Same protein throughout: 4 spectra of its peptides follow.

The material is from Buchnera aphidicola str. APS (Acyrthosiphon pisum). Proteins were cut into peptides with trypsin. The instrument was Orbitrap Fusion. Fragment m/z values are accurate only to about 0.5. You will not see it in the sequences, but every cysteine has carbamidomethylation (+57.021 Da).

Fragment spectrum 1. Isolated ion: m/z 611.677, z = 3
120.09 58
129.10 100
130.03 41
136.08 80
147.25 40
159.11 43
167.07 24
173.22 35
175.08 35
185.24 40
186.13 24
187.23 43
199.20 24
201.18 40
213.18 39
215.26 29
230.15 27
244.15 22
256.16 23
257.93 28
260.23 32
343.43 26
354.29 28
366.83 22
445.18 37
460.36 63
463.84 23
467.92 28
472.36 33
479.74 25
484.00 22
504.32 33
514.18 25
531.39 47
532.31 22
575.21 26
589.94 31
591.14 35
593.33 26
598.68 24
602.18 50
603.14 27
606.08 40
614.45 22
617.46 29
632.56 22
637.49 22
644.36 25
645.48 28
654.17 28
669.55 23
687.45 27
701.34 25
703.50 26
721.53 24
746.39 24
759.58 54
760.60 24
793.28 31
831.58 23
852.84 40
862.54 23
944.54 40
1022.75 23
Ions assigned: 120.09 immonium F | 129.10 y1-H2O | 147.25 y1 | 187.23 y3^2 | 230.15 b2 | 260.23 y2 | 343.43 b3 | 460.36 y4 | 575.21 y5 | 606.08 precursor-H2O^3 | 644.36 y6-H2O | 645.48 y6-NH3 | 687.45 b13^2 | 746.39 y14^2 | 852.84 y16^2
Best match: KTLIISGSHSFSDSIIK, probability 99%

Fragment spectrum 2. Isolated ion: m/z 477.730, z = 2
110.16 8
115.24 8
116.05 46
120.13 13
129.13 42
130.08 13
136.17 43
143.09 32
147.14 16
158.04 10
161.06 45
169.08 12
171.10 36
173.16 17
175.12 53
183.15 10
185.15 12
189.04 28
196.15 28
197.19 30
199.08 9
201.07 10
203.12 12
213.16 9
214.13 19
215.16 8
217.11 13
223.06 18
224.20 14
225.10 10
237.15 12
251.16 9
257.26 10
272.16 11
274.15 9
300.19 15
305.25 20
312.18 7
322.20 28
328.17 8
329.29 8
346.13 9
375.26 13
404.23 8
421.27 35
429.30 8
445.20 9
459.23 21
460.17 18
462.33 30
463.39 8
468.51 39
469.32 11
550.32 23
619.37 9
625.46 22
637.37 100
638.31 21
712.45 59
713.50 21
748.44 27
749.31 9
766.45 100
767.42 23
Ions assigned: 120.13 immonium F | 161.06 a2 | 171.10 b2-H2O | 175.12 y1 | 189.04 b2 | 300.19 b3-H2O | 322.20 y2 | 404.23 y3-NH3 | 421.27 y3 | 468.51 precursor-H2O^2 | 550.32 y4 | 619.37 y5-H2O | 637.37 y5 | 638.31 y5 13C | 766.45 y6 | 767.42 y6 13C
Best match: STESEVFR, probability 99%

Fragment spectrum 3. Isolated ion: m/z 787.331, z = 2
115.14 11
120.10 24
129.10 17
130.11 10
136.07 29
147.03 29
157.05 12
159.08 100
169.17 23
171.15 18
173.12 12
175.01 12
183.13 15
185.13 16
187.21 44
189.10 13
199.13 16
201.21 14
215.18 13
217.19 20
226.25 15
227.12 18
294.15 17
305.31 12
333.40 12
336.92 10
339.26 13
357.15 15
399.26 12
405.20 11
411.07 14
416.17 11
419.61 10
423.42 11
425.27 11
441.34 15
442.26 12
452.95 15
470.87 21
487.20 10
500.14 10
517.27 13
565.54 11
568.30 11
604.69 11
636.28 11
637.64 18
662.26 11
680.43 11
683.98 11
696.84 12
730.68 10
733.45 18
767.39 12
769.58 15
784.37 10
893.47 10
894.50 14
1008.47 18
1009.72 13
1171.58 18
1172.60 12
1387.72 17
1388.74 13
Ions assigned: 120.10 immonium F | 136.07 immonium Y | 159.08 a2 | 169.17 b2-H2O | 187.21 b2 | 294.15 y2 | 423.42 y3-H2O | 441.34 y3 | 733.45 y5 | 893.47 y6 | 1008.47 y7 | 1171.58 y8 | 1172.60 y8 13C | 1387.72 y10 | 1388.74 y10 13C
Best match: SVSEYDCEYFFK, probability 99%

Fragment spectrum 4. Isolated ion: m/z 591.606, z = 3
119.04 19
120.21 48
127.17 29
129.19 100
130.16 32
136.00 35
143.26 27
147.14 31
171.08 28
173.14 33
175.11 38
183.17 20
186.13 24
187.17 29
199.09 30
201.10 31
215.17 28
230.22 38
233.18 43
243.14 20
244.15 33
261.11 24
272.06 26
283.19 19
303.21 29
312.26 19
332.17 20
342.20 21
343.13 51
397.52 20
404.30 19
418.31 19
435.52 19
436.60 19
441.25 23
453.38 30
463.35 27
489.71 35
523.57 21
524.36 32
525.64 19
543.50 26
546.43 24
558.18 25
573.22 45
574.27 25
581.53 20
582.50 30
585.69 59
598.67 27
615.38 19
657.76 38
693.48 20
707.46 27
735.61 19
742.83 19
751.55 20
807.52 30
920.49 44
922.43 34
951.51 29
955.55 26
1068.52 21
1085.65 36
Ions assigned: 120.21 immonium F | 129.19 y1-H2O | 136.00 immonium Y | 147.14 y1 | 261.11 a2 | 272.06 b2-NH3 | 303.21 y2 | 332.17 a3 | 342.20 b3-H2O | 343.13 b3-NH3 | 404.30 y6^2 | 418.31 y3 | 441.25 b4-H2O | 543.50 y8^2 | 546.43 y4 | 585.69 precursor-H2O^3 | 657.76 y10^2 | 693.48 y5 | 707.46 y11^2 | 742.83 y12^2 | 807.52 y6 | 922.43 y7 | 1068.52 y8-NH3 | 1085.65 y8
Best match: QCAVTQYDNFQDRK, probability 99%

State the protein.
NADH-quinone oxidoreductase subunit G (nuoG, P57257).

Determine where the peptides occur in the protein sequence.
QCAVTQYDNFQDRK (47-60), STESEVFR (81-88), KTLIISGSHSFSDSIIK (496-512), SVSEYDCEYFFK (577-588).

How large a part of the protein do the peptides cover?
That is 51 of 906 residues, so 6%.